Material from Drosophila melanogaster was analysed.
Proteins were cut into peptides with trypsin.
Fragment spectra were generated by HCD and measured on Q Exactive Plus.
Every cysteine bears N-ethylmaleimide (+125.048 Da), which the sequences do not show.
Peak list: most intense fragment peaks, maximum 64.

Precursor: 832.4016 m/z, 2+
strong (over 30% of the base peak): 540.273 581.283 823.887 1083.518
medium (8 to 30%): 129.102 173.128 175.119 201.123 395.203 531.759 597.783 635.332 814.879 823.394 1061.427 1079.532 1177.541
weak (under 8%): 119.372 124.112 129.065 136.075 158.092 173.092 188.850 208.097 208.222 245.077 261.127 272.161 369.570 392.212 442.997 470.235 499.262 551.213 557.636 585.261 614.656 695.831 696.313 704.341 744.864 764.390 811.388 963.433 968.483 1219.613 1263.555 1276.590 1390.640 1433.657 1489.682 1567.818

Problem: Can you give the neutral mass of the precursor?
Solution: Take the m/z, subtract 1.00728, multiply what remains by 2, and you get 1662.789 Da.

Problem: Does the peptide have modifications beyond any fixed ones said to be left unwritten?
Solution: Nope.

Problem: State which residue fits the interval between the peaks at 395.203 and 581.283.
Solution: The gap amounts to 186.080; the matching residue is tryptophan (W) at residue mass 186.079.

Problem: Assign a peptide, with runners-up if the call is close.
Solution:
* GAQNVDNLRDWYGR 99%

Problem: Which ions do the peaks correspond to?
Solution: {"b2": 129.07, "imm. Y": 136.08, "y1-17": 158.09, "y1": 175.12, "y3": 395.20, "b5": 470.24, "DNLR internal": 499.26, "y8-17^2": 531.76, "y8^2": 540.27, "y4": 581.28, "b6": 585.26, "y9^2": 597.78, "y11-17^2": 695.83, "y5": 696.31, "y11^2": 704.34, "prec-18^2": 823.39, "prec-17^2": 823.89, "b9": 968.48, "y8": 1079.53, "b10": 1083.52, "y9-17": 1177.54, "y11-17": 1390.64, "b13": 1489.68}

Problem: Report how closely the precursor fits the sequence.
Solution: The calculated m/z equals 832.4004; accordingly, the error equals +1.4 ppm.

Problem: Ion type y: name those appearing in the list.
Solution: y1, y3, y4, y5, y8, y9 and y11.

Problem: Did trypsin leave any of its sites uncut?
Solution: The number of missed sites is 1: after R9.